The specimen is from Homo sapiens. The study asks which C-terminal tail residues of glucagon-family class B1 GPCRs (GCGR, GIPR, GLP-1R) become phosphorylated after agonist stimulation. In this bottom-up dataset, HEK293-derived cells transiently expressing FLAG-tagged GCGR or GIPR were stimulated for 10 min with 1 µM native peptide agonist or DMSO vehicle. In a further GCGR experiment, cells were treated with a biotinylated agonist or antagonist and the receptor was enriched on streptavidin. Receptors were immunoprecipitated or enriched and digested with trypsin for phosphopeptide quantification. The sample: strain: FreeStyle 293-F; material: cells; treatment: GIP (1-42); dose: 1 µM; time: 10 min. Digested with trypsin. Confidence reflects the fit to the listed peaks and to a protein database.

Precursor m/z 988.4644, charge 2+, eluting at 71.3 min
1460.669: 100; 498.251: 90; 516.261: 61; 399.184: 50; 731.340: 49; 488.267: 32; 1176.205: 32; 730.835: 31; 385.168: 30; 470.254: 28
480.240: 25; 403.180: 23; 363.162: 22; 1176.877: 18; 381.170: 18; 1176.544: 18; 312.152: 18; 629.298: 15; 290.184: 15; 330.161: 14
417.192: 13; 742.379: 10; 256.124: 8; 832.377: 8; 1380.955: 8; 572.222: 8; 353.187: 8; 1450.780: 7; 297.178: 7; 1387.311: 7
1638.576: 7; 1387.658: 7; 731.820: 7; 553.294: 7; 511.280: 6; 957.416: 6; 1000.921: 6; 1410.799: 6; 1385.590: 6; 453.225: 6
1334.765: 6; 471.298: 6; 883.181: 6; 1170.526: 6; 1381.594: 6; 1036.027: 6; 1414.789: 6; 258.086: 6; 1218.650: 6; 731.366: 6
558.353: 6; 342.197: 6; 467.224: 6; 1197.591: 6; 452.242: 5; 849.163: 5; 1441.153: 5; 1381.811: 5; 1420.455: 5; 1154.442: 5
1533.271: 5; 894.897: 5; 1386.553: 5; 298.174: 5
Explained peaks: y5 (629.298), y6 (742.379), y11 (1460.669), y11 2+ (730.835), b3 (330.161), b4 (417.192), b5 (516.261), b3-H2O (312.152), b4-H2O (399.184), b5-H2O (498.251), a5 (488.267), int(PC(+57.02)) (258.086), int(PC(+57.02)WQ) (572.222), int(PC(+57.02)WQFI) (832.377), y11 2+ iso1 (731.340)
Assignment: EISSVPC(+57.02)WQFISWISH (0.85)
Modified residues: carbamidomethylation on C7
Theoretical neutral mass: 1974.9298 Da
Precursor error: -7.9 ppm
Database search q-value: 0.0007
Protein: DNA-dependent protein kinase catalytic subunit (PRKDC, P78527)
Location: 3486-3501
Organism: Homo sapiens
Residues the ladder does not order: E1-S3, P6-F10, S12-H16